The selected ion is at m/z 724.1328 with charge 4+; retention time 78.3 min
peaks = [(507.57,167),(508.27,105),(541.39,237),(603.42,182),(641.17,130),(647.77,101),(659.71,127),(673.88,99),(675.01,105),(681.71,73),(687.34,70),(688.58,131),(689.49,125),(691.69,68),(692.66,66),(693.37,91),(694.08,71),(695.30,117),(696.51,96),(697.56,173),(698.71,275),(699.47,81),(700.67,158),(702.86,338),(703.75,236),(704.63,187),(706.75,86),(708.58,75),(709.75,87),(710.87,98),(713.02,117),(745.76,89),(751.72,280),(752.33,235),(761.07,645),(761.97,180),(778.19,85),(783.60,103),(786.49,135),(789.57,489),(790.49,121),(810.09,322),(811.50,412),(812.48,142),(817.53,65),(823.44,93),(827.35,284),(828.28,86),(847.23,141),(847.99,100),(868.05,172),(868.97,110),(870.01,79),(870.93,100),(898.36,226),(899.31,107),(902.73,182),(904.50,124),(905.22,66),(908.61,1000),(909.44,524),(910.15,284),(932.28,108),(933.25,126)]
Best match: VADELLFEELLTPEGAHIRQELNTR
Certainty: 98%
PTMs: none; Formula: C127H205N35O42; Precursor error: +1.4 ppm; Backbone bonds with an ion: 7 of 24; Precursor neutral mass: 2892.502 Da
Labelled peaks: y13++ 761.07; y14++ 811.50; y15++ 868.05; y18+++ 702.86; y20+++ 789.57; y23+++ 908.61; b12++ 687.34; b17++ 933.25

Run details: The peptides come from proteins digested with trypsin. The fragmentation method was CID. Fragment masses are of low resolution, good to about 0.5 m/z.